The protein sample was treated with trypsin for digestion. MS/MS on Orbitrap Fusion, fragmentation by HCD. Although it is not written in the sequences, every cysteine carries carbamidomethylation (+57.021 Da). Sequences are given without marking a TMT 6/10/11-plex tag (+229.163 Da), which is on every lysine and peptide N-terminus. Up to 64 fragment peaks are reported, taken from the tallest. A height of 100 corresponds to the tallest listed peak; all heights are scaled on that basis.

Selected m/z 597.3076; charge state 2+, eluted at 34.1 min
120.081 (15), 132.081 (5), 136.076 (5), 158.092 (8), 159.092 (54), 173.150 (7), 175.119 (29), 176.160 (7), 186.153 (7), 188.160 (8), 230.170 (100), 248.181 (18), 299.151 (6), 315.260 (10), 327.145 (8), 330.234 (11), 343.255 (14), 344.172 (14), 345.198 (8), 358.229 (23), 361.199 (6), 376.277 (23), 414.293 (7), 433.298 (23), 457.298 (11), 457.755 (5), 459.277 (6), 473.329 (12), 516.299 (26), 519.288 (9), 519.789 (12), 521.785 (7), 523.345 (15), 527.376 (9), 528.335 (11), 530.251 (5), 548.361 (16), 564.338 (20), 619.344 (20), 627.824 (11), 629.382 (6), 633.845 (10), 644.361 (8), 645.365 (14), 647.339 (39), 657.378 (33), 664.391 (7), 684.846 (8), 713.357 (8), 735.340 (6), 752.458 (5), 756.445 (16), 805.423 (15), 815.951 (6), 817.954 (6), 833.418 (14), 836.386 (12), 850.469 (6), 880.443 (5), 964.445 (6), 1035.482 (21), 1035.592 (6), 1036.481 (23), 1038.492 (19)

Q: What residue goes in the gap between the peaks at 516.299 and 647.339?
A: The gap is 131.040, which matches methionine (M), residue mass 131.040.

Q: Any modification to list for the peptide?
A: No, none.

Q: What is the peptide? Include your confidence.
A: QTGMWWR
Match confidence: 99%

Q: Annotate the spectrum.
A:
* 158.092 = y1-17
* 159.092 = immonium W
* 175.119 = y1
* 230.170 = cleaved tag
* 330.234 = a1
* 344.172 = y2-17
* 358.229 = b1
* 361.199 = y2
* 459.277 = b2
* 516.299 = b3
* 530.251 = y3-17
* 619.344 = a4
* 647.339 = b4
* 735.340 = y5
* 805.423 = a5
* 833.418 = b5
* 836.386 = y6